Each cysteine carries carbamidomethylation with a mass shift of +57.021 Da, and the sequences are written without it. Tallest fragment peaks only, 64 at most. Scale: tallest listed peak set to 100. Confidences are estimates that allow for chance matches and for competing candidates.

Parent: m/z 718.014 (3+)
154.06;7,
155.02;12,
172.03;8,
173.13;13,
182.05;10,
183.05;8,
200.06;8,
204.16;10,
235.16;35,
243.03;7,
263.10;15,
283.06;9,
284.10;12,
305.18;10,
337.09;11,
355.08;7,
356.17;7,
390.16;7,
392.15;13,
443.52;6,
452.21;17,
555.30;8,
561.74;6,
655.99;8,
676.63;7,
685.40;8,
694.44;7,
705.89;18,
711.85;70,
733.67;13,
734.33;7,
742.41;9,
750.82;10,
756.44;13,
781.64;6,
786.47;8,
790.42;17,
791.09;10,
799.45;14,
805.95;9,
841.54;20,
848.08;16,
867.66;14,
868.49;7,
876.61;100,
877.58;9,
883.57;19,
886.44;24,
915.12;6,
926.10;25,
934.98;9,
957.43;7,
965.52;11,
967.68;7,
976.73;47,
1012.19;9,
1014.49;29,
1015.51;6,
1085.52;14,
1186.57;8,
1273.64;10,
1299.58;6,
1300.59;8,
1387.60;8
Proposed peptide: YVELFLNSTAGASGGAYEHR[Label:13C(6)15N(4)]
Assignment confidence: 0.99
Monoisotopic mass: 2151.0261 Da
Share of listed intensity explained: 36%
Protein match: Heterogeneous nuclear ribonucleoprotein H (HNRNPH1, P31943)
Residues the ladder does not order: Y1-V2, L4-F5, A16-R20
Peaks accounted for: 711.85 is p-H2O^3 | 235.16 is a2 | 1014.49 is y10 | 886.44 is y8 | 705.89 is b14^2 | 263.10 is b2 | 799.45 is y7 | 1085.52 is y11 | 392.15 is b3 | 750.82 is y15^2 | 305.18 is y2-NH3 | 1273.64 is y13 | 742.41 is y6 | 1387.60 is y14 | 685.40 is y5 | 1186.57 is y12 | 694.44 is y14^2 | 957.43 is y9 | 734.33 is b15^2 | 1015.51 is y10 iso1

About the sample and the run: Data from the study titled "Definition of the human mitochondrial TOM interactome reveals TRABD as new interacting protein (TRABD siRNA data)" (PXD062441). Species: Homo sapiens. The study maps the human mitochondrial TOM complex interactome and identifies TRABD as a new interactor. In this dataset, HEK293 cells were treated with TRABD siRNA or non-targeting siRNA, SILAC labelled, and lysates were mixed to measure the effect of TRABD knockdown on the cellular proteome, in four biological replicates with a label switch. The sample: strain: HEK293 Flp-In T-REx; material: whole cell lysate; medium: SILAC DMEM high glucose with 10% dialyzed FBS; time: 72 h after siRNA transfection; silac mix: TRABD siRNA versus non-targeting siRNA. Digest: trypsin. The fragmentation method was HCD, and the measurements were made on Orbitrap Ascend. Fragment tolerance: 0.5 m/z.